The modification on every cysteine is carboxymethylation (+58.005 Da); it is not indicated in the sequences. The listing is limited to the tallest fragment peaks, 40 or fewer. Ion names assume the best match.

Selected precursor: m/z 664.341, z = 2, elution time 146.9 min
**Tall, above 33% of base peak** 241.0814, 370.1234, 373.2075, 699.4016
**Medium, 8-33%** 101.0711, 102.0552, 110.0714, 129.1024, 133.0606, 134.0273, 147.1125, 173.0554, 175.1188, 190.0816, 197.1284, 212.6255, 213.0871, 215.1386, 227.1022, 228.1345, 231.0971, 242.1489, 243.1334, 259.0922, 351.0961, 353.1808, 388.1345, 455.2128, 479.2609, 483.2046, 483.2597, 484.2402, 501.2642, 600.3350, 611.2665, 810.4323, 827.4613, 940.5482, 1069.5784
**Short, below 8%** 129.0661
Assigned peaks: 147.1125 is y1 | 373.2075 is y3 | 501.2642 is y4 | 600.3350 is y5 | 699.4016 is y6 | 827.4613 is y7 | 940.5482 is y8 | 1069.5784 is y9 | 259.0922 is b2 | 388.1345 is b3 | 129.1024 is y1-18 | 483.2597 is y4-18 | 484.2402 is y4-17 | 810.4323 is y7-17 | 241.0814 is b2-18 | 370.1234 is b3-18 | 483.2046 is b4-18 | 611.2665 is b5-18 | 102.0552 is a1 | 231.0971 is a2 | 215.1386 is internal EL-28 | 227.1022 is internal PE | 228.1345 is internal QV | 242.1489 is internal LQ | 243.1334 is internal EL | 101.0711 is Imm-Q
Rank 1: EEELQVVQPEK
Assignment confidence: very high, 99%
Alternatives: none close
Theoretical neutral mass: 1326.6667 Da | Share of listed intensity explained: 77% | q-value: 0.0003 | Observed mass: 1326.667 Da | Order not fixed by the main ion series: P9-E10

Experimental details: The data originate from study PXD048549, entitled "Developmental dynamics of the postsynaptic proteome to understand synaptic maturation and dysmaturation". The study's record names Callithrix jacchus and Mus musculus. Conditions of this sample: health: normal; time: adult; extract: postsynaptic density fraction. Digestion enzyme: trypsin. The fragmentation method was HCD, and the measurements were made on Q Exactive HF-X.